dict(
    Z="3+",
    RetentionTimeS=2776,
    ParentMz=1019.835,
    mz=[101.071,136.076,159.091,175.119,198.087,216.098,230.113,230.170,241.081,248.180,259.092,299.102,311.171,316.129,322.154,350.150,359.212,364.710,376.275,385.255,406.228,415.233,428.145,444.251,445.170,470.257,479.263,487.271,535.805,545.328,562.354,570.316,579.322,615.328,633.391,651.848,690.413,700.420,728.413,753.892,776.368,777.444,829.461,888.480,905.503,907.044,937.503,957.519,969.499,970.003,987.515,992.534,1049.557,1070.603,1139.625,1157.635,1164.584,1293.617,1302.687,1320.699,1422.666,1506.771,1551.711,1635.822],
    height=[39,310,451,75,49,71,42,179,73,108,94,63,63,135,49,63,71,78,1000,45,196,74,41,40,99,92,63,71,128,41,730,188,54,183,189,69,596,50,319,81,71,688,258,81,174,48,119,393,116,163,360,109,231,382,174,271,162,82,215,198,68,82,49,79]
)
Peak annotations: 376.28 y1 +K[TMT6plex] | 562.35 y2 +W | 633.39 y3 +A | 690.41 y4 +G | 777.44 y5 +S | 905.50 y6 +Q | 992.53 y7 +S | 1049.56 y8 +G | 1164.58 y9 +N[Deamidated] | 1293.62 y10 +E | 1422.67 y11 +E | 1551.71 y12 +E | 359.21 b1 +[TMT6plex]-E | 487.27 b2 +Q | 615.33 b3 +Q | 728.41 b4 +L | 829.46 b5 +T | 957.52 b6 +Q | 1070.60 b7 +L | 1157.64 b8 +S | 1320.70 b9 +Y | 1506.77 b10 +W | 1635.82 b11 +E | 545.33 y2-NH3 | 888.48 y6-NH3 | 444.25 y6-H2O^2 | 1139.63 b8-H2O | 1302.69 b9-H2O | 700.42 a4 | 198.09 internal SQ-H2O | 216.10 internal SQ | 230.11 internal TQ | 241.08 internal EE-H2O | 259.09 internal EE | 316.13 internal WE | 322.15 internal YW-CO | 350.15 internal YW | 445.17 internal WEE | 101.07 immonium Q | 136.08 immonium Y | 159.09 immonium W | 230.17 intact tag
Candidate: [TMT6plex]-EQQLTQLSYWEEEN[Deamidated]GSQSGAWK[TMT6plex] 99%
Modified residues: a TMT 6/10/11-plex tag on the N-terminus, deamidation on N14 and a TMT 6/10/11-plex tag on K22; Molecular formula: C129[13C]8H203N31[15N]2O46; Calculated monoisotopic mass: 3056.4769 Da; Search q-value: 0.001; From protein: Acetyl-coenzyme A carboxylase carboxyl transferase subunits beta/alpha (DQK91_13290, A0A6P1ZHS4); Residues: 459-480; Observed mass: 3056.483 Da

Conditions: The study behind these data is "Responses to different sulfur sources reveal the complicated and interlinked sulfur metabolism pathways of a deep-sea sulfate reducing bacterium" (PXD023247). Organism: Oceanidesulfovibrio marinus. Conditions of this sample: run type: fraction series; strain: CS1; material: cells. Enzyme used for proteolysis: trypsin. Fragmentation by HCD; spectra measured on Q Exactive Plus.